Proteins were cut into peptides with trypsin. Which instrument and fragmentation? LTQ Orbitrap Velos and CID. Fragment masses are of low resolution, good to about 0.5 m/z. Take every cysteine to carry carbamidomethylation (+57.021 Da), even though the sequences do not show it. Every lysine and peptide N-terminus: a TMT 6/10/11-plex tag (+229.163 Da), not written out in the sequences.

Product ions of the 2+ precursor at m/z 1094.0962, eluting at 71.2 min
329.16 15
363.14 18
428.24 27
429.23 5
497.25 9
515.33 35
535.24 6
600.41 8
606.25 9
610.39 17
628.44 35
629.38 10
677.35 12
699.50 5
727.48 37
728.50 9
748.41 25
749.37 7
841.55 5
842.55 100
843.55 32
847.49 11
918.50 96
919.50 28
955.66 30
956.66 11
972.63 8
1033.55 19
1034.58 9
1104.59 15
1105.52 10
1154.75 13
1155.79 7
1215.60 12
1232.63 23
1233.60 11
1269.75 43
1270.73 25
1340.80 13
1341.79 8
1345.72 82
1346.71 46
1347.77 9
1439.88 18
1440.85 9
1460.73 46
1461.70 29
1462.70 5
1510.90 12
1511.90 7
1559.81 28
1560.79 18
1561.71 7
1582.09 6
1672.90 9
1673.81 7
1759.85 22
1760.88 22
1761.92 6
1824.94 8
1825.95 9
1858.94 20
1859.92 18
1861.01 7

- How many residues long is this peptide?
  20 residues.

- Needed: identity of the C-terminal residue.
  R = arginine.

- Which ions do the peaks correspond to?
  b1 at 329.16; y3 at 363.14; b2 at 428.24; b2 13C at 429.23; b3-H2O at 497.25; b3 at 515.33; y5 at 535.24; a4 at 600.41; y6 at 606.25; b4-H2O at 610.39; b4 at 628.44; b4 13C at 629.38; y7 at 677.35; a5 at 699.50; b5 at 727.48; b5 13C at 728.50; y8 at 748.41; y8 13C at 749.37; b6 at 842.55; b6 13C at 843.55; y9 at 847.49; y10 at 918.50; y10 13C at 919.50; b7 at 955.66; b7 13C at 956.66; y11 at 1033.55; y11 13C at 1034.58; y12 at 1104.59; y12 13C at 1105.52; b9 at 1154.75; b9 13C at 1155.79; y13-NH3 at 1215.60; y13 at 1232.63; y13 13C at 1233.60; b10 at 1269.75; b10 13C at 1270.73; b11 at 1340.80; b11 13C at 1341.79; y14 at 1345.72; y14 13C at 1346.71; b12 at 1439.88; b12 13C at 1440.85; y15 at 1460.73; y15 13C at 1461.70; b13 at 1510.90; b13 13C at 1511.90; y16 at 1559.81; y16 13C at 1560.79; b14 at 1582.09; y17 at 1672.90; y17 13C at 1673.81; y18 at 1759.85; y18 13C at 1760.88; b17 at 1824.94; b17 13C at 1825.95; y19 at 1858.94; y19 13C at 1859.92

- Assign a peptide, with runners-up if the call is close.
  VVSLVDLQADAVAAAGDTSR 99%

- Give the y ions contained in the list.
  y3, y5, y6, y7, y8, y9, y10, y11, y12, y13, y14, y15, y16, y17, y18 and y19.

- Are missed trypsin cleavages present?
  No.